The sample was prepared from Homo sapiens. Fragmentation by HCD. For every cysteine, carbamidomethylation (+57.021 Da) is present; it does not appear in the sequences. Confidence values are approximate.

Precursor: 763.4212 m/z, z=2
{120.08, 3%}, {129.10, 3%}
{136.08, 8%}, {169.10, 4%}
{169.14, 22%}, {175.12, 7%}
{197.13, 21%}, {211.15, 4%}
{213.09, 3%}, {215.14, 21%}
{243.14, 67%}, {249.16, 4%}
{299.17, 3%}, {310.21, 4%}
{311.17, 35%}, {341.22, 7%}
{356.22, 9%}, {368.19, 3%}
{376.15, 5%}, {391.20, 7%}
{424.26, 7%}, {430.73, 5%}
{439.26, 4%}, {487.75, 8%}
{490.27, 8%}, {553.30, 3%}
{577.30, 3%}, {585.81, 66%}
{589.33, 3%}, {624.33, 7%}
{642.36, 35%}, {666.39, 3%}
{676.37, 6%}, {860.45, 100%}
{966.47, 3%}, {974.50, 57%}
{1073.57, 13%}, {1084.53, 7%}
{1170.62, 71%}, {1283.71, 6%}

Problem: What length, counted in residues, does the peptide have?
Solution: A total of 14 residues.

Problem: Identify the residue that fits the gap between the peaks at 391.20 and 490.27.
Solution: Taking the difference yields 99.07, in agreement with valine (V), residue mass 99.07.

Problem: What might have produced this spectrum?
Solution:
1) LELPVNPSSVVSER - near certain

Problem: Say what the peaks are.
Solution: 169.14 = internal-PV-CO; 175.12 = y1+; 197.13 = internal-PV; 211.15 = internal-LP; 215.14 = a2+; 243.14 = b2+; 310.21 = internal-LPV; 311.17 = internal-PVN; 356.22 = b3+; 391.20 = y3+; 424.26 = internal-LPVN; 430.73 = y8++; 439.26 = internal-ELPV; 487.75 = y9++; 490.27 = y4+; 577.30 = y11-NH3++; 585.81 = y11++; 589.33 = y5+; 642.36 = y12++; 666.39 = b6+; 676.37 = y6+; 860.45 = y8+; 974.50 = y9+; 1073.57 = y10+; 1170.62 = y11+; 1283.71 = y12+